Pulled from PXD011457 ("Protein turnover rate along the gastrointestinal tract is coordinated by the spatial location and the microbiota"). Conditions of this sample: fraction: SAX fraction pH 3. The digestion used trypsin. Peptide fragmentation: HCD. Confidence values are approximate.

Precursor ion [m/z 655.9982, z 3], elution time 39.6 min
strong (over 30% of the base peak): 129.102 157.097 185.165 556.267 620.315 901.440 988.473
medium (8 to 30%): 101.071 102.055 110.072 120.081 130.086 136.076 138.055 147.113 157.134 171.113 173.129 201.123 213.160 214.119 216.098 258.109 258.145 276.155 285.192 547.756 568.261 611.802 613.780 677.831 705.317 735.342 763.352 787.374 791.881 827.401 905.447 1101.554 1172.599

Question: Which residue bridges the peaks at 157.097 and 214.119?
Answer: Subtraction gives 57.022, which matches the residue mass of glycine (G) (57.021).

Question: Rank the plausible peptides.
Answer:
1) GVGVALDDPYENYRRNK, 0.99

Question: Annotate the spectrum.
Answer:
imm(E) 102.055
a_2 129.102
y_1-NH3 130.086
imm(Y) 136.076
y_1 147.113
b_2 157.097
internal VA 171.113
b_3 214.119
y_9-NH3++ 611.802
y_9++ 620.315
y_10++ 677.831
y_11++ 735.342
y_12++ 791.881
y_13++ 827.401
b_16-H2O++ 901.440
y_15++ 905.447

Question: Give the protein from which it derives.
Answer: Calcium homeostasis endoplasmic reticulum protein (Cherp, Q8CGZ0), residues 894 to 910.

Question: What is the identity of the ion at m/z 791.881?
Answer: The signal at m/z 791.881 corresponds to y_12++, namely the last 12 residues (LDDPYENYRRNK), charge 2+.

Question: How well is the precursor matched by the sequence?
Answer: Theory gives m/z 655.9974; the error is then +1.2 ppm.

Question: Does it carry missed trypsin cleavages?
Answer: 2 missed, following R14 and R15.